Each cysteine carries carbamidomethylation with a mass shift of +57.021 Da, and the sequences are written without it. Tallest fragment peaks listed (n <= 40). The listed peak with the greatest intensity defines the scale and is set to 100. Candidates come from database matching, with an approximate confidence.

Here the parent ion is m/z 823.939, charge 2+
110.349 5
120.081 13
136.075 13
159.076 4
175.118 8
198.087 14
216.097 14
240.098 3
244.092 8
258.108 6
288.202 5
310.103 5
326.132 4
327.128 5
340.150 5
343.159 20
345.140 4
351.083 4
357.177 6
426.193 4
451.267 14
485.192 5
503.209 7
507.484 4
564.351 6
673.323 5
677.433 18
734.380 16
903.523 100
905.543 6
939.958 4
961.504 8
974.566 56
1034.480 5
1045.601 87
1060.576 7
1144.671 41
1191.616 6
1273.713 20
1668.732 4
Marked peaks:
ion	m/z
y1 +R	175.118
y2 +L	288.202
y3 +Y	451.267
y4 +L	564.351
y5 +L	677.433
y7 +PE	903.523
y8 +A	974.566
y9 +A	1045.601
y10 +V	1144.671
y11 +E	1273.713
b2 +AS	159.076
b5 +SQE	503.209
internal SQ-H2O	198.087
internal SQ	216.097
internal QE-H2O	240.098
internal QE	258.108
internal SQE-H2O	327.128
internal SQE	345.140
internal QEV	357.177
Imm-Y	136.075
Putative peptide: ASSQEVAAPELLYLR [high, 99%]
Mods: none | Theoretical neutral mass: 1645.8675 Da | Protein match: Centrosomal protein of 89 kDa (CEP89, Q96ST8) | Taxon: Homo sapiens

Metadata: The sample analysed here came from Homo sapiens. The peptides result from digestion with trypsin. Fragmented using HCD.